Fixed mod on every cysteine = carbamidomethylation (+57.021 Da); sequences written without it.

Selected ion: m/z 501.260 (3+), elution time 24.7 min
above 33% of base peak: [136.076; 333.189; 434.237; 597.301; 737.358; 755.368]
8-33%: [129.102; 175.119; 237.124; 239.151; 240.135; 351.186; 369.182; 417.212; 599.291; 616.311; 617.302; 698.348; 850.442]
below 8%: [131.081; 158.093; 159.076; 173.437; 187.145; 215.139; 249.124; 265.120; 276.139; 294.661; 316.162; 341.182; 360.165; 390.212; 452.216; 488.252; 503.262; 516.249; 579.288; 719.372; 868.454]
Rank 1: QKEFTLGTYTGTR
Certainty: 99%
PTMs: none | Calculated mass: 1500.7573 Da | Explained intensity: 83% | Species: Fusobacterium nucleatum | Residues whose order the peaks leave open: Q1-T5, G11-T12
Peak labels: 131.081 is int GT-CO; 136.076 is imm Y; 158.093 is y1-NH3; 159.076 is int GT; 175.119 is y1; 187.145 is int TL-CO; 215.139 is int TL; 237.124 is int TY-CO; 239.151 is b2-H2O; 240.135 is b2-NH3; 249.124 is int FT; 265.120 is int TY; 316.162 is y3-NH3; 333.189 is y3; 369.182 is b3-NH3; 417.212 is y4-NH3; 434.237 is y4; 516.249 is b4-NH3; 579.288 is y5-H2O; 597.301 is y5; 616.311 is b5-H2O; 698.348 is y6; 737.358 is y7-H2O; 755.368 is y7; 850.442 is y8-H2O; 868.454 is y8

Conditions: Derived from Fusobacterium nucleatum subsp. nucleatum ATCC 23726. Sample details: strain: ATCC 23726. Digested with trypsin. Instrument: Orbitrap Fusion, HCD.